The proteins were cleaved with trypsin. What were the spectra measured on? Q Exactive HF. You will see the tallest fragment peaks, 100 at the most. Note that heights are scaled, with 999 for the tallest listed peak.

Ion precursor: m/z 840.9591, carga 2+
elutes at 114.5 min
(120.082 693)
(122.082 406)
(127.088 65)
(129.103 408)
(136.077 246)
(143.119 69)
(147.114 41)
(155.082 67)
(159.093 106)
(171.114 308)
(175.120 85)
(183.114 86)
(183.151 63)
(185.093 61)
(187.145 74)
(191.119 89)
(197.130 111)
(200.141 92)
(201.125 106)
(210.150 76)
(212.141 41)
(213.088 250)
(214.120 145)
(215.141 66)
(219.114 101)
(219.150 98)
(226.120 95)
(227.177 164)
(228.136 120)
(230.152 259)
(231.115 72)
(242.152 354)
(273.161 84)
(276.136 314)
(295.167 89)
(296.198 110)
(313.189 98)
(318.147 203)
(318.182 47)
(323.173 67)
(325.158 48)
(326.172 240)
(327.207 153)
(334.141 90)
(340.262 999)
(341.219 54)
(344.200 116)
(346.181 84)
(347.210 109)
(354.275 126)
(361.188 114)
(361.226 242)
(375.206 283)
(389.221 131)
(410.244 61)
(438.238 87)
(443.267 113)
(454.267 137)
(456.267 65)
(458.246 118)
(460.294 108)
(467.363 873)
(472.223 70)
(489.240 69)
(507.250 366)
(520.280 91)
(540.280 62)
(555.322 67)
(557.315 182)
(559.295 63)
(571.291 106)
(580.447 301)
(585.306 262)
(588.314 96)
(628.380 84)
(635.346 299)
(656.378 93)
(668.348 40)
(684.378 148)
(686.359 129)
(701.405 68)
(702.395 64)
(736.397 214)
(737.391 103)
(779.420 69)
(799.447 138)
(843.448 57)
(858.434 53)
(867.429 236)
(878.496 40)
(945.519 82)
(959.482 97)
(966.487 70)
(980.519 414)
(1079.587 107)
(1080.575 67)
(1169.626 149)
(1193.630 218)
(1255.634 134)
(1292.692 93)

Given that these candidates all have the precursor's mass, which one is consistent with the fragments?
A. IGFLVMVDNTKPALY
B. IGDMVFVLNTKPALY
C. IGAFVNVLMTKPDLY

Select C (IGAFVNVLMTKPDLY). The b and y ions that match come to 3 for A, 2 for B and 14 for C.

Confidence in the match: 0.99
Peak assignments: 120.082 (Imm-F), 980.519 (y8), 507.250 (y4), 242.152 (b3), 276.136 (internal GAF), 171.114 (b2), 635.346 (y5), 375.206 (internal GAFV), 585.306 (b6-NH3), 136.077 (Imm-Y), 361.226 (a4), 326.172 (internal PDL), 867.429 (y7), 1193.630 (y10), 736.397 (y6), 327.207 (internal NVL), 684.378 (b7-NH3), 454.267 (internal KPDL), 389.221 (b4), 458.246 (internal NVLM), 344.200 (internal VLM), 361.188 (internal FVN), 1079.587 (y9), 313.189 (internal VNV), 588.314 (y10-H2O++), 1292.692 (y11), 295.167 (y2), 346.181 (internal LMT), 945.519 (b9), 489.240 (y4-H2O), 143.119 (a2), 701.405 (b7), 318.182 (internal AFV)